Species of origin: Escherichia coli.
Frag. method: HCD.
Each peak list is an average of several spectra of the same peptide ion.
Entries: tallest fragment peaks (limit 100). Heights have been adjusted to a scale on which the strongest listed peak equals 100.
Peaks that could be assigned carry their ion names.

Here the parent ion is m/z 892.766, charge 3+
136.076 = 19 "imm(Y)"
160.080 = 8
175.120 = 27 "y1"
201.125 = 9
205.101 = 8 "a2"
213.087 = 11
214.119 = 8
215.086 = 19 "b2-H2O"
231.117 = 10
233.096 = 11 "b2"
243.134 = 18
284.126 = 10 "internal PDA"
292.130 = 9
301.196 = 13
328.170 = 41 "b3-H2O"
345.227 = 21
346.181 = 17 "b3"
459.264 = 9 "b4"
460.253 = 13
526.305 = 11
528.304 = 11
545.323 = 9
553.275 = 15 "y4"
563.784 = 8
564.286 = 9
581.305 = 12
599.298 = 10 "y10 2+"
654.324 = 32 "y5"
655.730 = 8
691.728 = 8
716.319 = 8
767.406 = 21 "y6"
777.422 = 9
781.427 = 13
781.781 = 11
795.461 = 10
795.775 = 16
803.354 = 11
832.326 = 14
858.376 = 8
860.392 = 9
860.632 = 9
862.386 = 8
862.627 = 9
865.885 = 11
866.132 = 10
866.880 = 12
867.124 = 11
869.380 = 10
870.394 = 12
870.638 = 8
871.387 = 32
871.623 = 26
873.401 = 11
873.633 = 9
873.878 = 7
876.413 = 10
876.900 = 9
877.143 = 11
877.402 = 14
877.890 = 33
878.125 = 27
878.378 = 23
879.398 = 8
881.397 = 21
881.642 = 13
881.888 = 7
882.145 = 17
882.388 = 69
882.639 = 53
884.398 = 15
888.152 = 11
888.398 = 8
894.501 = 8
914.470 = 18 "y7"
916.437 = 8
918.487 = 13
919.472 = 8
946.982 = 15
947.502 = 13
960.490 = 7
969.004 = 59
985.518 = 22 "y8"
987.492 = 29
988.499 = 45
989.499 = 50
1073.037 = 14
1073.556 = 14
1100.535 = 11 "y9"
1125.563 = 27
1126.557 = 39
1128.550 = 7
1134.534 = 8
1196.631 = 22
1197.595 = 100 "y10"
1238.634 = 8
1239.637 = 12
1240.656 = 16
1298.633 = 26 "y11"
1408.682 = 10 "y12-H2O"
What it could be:
1. MTIISESGTQTTQTPDAFLTSYQR (prob. 0.99)
Elemental formula: C114H182N30O42S; Intensity explained: 25%; Residues whose order the peaks leave open: M1-T2, S5-Q13, S21-Q23